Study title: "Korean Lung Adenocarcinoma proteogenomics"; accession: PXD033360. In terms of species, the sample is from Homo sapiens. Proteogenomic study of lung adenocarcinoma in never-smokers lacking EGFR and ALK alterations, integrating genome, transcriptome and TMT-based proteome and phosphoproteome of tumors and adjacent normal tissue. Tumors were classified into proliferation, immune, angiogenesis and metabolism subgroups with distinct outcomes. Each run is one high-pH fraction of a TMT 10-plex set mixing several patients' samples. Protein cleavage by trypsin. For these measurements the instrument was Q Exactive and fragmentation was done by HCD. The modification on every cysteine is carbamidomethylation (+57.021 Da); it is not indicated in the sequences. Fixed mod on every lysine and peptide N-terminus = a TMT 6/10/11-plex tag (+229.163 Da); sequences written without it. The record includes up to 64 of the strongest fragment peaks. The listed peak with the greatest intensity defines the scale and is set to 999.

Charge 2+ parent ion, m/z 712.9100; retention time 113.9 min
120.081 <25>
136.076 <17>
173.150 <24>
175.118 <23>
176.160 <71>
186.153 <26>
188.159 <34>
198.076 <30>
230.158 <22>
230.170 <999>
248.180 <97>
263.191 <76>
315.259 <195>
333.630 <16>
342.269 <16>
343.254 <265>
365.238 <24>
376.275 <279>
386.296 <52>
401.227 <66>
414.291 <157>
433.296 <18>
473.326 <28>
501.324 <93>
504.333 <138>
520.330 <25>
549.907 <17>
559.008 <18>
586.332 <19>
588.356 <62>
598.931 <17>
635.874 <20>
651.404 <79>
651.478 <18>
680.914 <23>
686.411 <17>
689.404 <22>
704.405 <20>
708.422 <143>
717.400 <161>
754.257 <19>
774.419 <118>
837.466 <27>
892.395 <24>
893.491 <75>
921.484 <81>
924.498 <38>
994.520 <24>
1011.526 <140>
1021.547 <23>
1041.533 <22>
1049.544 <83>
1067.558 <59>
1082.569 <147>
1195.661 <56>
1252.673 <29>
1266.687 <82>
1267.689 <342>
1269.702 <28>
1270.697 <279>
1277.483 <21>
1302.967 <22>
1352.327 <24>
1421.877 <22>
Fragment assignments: 120.081 = imm. F, 230.170 = tag ion, 315.259 = a_1, 343.254 = b_1, 376.275 = y_1, 386.296 = a_2, 414.291 = b_2, 473.326 = a_3, 501.324 = b_3, 504.333 = y_2, 588.356 = b_4, 651.404 = y_3, 689.404 = a_5, 708.422 = y_4, 717.400 = b_5, 774.419 = b_6, 837.466 = y_5, 893.491 = a_7, 921.484 = b_7, 924.498 = y_6, 1011.526 = y_7, 1021.547 = a_8, 1049.544 = b_8, 1082.569 = y_8
Likeliest peptide: LASSEGFQK
ID confidence: 0.99
Modified residues: only the fixed ones
Elemental formula: C58[13C]8H107N13[15N]2O19
Monoisotopic mass: 1423.8077 Da
Intensity explained: 65%
Cleavages seen: 8 of 8
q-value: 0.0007
Organism: Homo sapiens
Observed mass: 1423.805 Da
Order not fixed by the main ion series: none